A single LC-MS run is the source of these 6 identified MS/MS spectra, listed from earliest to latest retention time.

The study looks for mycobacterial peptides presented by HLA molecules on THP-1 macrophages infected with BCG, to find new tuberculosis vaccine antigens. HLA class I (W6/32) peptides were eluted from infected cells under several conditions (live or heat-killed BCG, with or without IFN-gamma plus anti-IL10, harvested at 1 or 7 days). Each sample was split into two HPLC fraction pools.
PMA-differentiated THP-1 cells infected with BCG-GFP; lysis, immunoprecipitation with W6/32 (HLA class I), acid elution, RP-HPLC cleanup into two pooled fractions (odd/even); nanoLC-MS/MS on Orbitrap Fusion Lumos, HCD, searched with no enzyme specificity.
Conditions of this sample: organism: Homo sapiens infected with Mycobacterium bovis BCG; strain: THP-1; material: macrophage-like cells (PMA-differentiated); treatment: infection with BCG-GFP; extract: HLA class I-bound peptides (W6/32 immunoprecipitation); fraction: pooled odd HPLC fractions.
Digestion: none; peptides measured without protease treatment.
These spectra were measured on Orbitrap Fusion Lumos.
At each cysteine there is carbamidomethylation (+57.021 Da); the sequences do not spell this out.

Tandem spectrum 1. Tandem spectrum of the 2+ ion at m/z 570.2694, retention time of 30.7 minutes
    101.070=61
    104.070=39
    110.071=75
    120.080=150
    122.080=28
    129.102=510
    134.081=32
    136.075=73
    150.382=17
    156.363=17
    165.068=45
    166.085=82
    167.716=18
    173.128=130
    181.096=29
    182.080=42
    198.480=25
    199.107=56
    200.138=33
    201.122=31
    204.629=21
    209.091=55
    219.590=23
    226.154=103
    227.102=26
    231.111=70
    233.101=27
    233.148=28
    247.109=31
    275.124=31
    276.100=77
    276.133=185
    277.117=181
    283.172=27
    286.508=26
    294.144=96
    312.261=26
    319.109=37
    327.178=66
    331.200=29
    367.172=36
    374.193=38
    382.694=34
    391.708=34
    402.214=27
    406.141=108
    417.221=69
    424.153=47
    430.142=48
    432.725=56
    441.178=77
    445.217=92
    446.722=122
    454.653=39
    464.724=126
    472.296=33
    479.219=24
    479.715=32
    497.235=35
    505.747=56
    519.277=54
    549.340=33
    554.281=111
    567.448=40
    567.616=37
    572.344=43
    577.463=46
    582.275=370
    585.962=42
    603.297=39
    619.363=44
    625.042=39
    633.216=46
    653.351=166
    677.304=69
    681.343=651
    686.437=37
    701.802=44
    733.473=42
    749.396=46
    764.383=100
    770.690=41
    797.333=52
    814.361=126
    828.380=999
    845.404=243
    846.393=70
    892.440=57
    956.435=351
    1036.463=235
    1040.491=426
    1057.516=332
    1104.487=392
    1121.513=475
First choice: EPVHHVM(+15.99)QF
Assignment confidence: very strong, 99%
Mods: oxidation on M7; Chemical formula: C51H74N14O14S; Calculated monoisotopic mass: 1138.5230 Da; Intensity explained: 42%; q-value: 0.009; Measured neutral mass: 1138.524 Da
Peak identities: [(101.070, "immonium Q"), (110.071, "immonium H"), (120.080, "immonium F"), (166.085, "y1"), (199.107, "a2"), (209.091, "b2-H2O"), (227.102, "b2"), (276.133, "y2-H2O"), (277.117, "y2-NH3"), (294.144, "y2"), (374.193, "VHH internal"), (424.153, "y3-NH3"), (441.178, "y3"), (445.217, "b4-H2O"), (479.219, "b8-NH3^2"), (497.235, "y8-NH3^2"), (505.747, "y8^2"), (582.275, "b5-H2O"), (677.304, "y5"), (681.343, "b6-H2O"), (797.333, "y6-NH3"), (814.361, "y6"), (828.380, "b7-H2O"), (846.393, "b7"), (956.435, "b8-H2O")]

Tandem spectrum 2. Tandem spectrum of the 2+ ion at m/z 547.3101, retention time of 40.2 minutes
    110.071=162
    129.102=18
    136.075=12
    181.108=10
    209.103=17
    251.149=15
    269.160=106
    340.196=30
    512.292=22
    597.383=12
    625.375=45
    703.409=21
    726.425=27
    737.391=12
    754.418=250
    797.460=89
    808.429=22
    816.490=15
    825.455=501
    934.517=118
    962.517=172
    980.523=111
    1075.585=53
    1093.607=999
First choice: RLQNIEAHL
Assignment confidence: very strong, 98%
Mods: none; Chemical formula: C47H80N16O14; Calculated monoisotopic mass: 1092.6040 Da; Intensity explained: 92%; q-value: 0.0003; Measured neutral mass: 1092.606 Da
Peak identities: [(110.071, "immonium H"), (181.108, "AH-CO internal"), (209.103, "AH internal"), (251.149, "y2-H2O"), (269.160, "y2"), (340.196, "y3"), (512.292, "b4"), (597.383, "a5"), (625.375, "b5"), (726.425, "a6"), (737.391, "b6-NH3"), (754.418, "b6"), (797.460, "a7"), (808.429, "b7-NH3"), (825.455, "b7"), (934.517, "a8"), (962.517, "b8"), (1093.607, "prec")]

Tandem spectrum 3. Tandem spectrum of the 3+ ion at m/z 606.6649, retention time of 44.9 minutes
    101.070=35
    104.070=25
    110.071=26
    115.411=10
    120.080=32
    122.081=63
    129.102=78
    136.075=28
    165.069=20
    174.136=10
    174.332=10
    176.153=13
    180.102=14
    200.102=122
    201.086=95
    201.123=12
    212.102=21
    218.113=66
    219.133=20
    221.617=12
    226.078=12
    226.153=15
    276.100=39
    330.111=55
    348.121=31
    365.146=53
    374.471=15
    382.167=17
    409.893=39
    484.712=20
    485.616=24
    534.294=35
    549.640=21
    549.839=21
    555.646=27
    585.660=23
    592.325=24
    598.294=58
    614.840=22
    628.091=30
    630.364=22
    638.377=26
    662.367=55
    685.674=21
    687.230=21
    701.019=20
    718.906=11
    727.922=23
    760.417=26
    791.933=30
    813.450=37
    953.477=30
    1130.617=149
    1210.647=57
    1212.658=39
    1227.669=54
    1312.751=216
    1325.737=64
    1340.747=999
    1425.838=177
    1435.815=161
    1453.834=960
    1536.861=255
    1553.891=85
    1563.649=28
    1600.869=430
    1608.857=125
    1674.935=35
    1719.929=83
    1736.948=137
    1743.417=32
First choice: KPVSKMRMATPLLM(+15.99)QA
Assignment confidence: strong, 90%
Mods: oxidation on M14; Chemical formula: C78H140N22O21S3; Calculated monoisotopic mass: 1816.9726 Da; Intensity explained: 70%; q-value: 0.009; Measured neutral mass: 1816.973 Da
Peak identities: [(101.070, "immonium Q"), (200.102, "y2-H2O"), (201.086, "y2-NH3"), (218.113, "y2"), (226.153, "b2"), (276.100, "M(+15.99)Q internal"), (348.121, "y3-NH3"), (365.146, "y3"), (662.367, "b12-NH3^2"), (718.906, "b13-NH3^2"), (791.933, "b14-H2O^2"), (1130.617, "b10"), (1210.647, "b11-NH3"), (1227.669, "b11"), (1312.751, "a12"), (1340.747, "b12"), (1425.838, "a13"), (1435.815, "b13-H2O"), (1453.834, "b13"), (1536.861, "b14-CH4SO"), (1600.869, "b14")]

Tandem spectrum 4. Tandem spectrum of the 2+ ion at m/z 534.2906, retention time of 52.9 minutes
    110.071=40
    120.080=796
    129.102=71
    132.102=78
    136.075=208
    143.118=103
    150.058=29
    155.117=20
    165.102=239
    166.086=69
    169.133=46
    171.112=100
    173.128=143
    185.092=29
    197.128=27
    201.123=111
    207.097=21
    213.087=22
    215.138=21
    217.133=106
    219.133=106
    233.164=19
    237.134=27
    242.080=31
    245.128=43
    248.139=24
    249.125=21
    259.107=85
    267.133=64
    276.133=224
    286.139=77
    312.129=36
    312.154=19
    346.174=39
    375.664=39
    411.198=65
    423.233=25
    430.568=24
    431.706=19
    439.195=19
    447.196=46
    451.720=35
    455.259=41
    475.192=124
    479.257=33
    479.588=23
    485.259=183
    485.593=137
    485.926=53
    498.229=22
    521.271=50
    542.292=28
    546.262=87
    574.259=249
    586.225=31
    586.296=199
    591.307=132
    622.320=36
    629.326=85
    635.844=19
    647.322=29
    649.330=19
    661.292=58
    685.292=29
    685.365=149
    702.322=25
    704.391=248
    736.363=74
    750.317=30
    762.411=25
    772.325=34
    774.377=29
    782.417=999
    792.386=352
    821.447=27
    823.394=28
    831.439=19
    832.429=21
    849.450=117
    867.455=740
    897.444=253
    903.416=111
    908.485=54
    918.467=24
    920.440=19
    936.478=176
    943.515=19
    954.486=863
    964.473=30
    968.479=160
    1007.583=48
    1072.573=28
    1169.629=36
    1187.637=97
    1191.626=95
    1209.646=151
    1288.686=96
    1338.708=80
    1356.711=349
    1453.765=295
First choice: LSYLRESSL
Assignment confidence: very strong, 99%
Mods: none; Chemical formula: C47H78N12O16; Calculated monoisotopic mass: 1066.5659 Da; Intensity explained: 28%; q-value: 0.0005; Measured neutral mass: 1066.567 Da
Peak identities: [(132.102, "y1"), (136.075, "immonium Y"), (173.128, "a2"), (201.123, "b2"), (219.133, "y2"), (346.174, "b3-H2O"), (591.307, "y5"), (704.391, "y6"), (762.411, "b6"), (821.447, "a7"), (831.439, "b7-H2O"), (849.450, "b7"), (867.455, "y7"), (908.485, "a8"), (918.467, "b8-H2O"), (936.478, "b8"), (954.486, "y8")]

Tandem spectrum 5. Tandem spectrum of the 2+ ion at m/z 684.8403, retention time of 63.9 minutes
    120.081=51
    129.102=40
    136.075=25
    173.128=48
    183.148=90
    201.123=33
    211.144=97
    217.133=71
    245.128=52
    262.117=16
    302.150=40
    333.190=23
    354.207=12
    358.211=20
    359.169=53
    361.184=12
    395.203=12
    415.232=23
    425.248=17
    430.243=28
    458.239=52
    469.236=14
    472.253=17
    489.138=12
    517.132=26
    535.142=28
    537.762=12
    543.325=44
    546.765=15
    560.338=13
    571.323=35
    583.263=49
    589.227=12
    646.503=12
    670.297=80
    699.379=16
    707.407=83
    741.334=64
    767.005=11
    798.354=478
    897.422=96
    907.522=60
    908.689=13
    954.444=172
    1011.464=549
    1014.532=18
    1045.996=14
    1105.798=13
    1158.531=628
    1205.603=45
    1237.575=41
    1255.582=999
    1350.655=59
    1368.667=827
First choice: LPFGGVGASGMGRY
Assignment confidence: very strong, 99%
Mods: none; Chemical formula: C61H93N17O17S; Calculated monoisotopic mass: 1367.6656 Da; Intensity explained: 88%; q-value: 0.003; Measured neutral mass: 1367.666 Da
Peak identities: [(120.081, "immonium F"), (136.075, "immonium Y"), (183.148, "a2"), (211.144, "b2"), (217.133, "PF-CO internal"), (245.128, "PF internal"), (262.117, "FGG internal"), (302.150, "PFG internal"), (358.211, "b3"), (359.169, "PFGG internal"), (361.184, "FGGV internal"), (395.203, "y3"), (415.232, "b4"), (458.239, "PFGGV internal"), (472.253, "b5"), (543.325, "a6"), (571.323, "b6"), (583.263, "y5"), (670.297, "y6"), (699.379, "b8"), (741.334, "y7"), (798.354, "y8"), (897.422, "y9"), (954.444, "y10"), (1011.464, "y11"), (1158.531, "y12"), (1237.575, "y13-H2O"), (1255.582, "y13"), (1368.667, "prec")]

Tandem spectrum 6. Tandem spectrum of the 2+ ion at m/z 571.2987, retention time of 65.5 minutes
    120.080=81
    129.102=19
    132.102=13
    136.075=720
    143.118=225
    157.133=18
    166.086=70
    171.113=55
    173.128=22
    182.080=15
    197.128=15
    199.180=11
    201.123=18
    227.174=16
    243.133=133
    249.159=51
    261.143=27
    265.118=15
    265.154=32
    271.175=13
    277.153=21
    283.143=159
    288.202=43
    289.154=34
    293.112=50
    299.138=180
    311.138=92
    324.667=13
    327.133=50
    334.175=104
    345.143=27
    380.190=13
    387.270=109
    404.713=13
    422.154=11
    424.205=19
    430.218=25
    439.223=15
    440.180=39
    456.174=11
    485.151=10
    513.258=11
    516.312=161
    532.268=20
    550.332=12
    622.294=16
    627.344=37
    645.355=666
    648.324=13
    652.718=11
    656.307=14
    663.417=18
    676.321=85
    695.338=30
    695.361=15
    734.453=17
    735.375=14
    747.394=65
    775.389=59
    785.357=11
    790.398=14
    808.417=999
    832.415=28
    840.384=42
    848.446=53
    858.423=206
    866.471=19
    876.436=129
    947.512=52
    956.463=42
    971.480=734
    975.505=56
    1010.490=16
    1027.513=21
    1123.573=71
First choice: GLYYEEVRL
Assignment confidence: very strong, 99%
Mods: none; Chemical formula: C53H80N12O16; Calculated monoisotopic mass: 1140.5815 Da; Intensity explained: 68%; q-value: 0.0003; Measured neutral mass: 1140.583 Da
Peak identities: [(132.102, "y1"), (136.075, "immonium Y"), (143.118, "a2"), (171.113, "b2"), (249.159, "LY-CO internal"), (265.118, "YE-CO internal"), (271.175, "y2-NH3"), (277.153, "LY internal"), (288.202, "y2"), (293.112, "YE internal"), (299.138, "YY-CO internal"), (327.133, "YY internal"), (334.175, "b3"), (387.270, "y3"), (404.713, "y6^2"), (422.154, "YEE internal"), (456.174, "YYE internal"), (516.312, "y4"), (627.344, "y5-H2O"), (645.355, "y5"), (808.417, "y6"), (971.480, "y7"), (1010.490, "b8")]